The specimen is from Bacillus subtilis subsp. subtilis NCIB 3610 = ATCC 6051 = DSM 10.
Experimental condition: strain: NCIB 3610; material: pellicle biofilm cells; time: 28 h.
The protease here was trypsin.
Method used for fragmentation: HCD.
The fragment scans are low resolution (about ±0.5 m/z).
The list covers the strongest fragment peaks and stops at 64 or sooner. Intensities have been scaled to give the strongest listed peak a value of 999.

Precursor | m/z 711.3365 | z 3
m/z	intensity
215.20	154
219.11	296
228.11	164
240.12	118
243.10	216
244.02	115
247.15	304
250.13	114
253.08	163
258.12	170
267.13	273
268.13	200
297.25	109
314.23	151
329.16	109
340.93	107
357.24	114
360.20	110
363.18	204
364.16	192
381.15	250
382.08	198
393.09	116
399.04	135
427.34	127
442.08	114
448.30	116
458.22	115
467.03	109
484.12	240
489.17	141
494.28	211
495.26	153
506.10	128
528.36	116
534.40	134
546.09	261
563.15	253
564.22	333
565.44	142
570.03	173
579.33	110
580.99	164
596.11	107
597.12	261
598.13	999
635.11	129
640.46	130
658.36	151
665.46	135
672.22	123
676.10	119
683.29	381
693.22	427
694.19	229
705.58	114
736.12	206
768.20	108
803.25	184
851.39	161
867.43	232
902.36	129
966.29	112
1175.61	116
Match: DMLEAYQAMLVMTELAM[+15.9949]R
Certainty: near certain, 99%
Other possibilities: none close
Precursor mass error: +2.6 ppm; Matched intensity: 13%; From protein: D-aminopeptidase (dppA, P26902); Neutral mass: 2130.988 Da; Residues the ladder does not order: D1-M2, A5-Q7, A8-V11, M12-E14, A16-R18
Labelled peaks:
- 219.11: a2
- 247.15: b2
- 360.20: b3
- 393.09: y3
- 489.17: b4
- 506.10: y4
- 851.39: b7
- 867.43: y7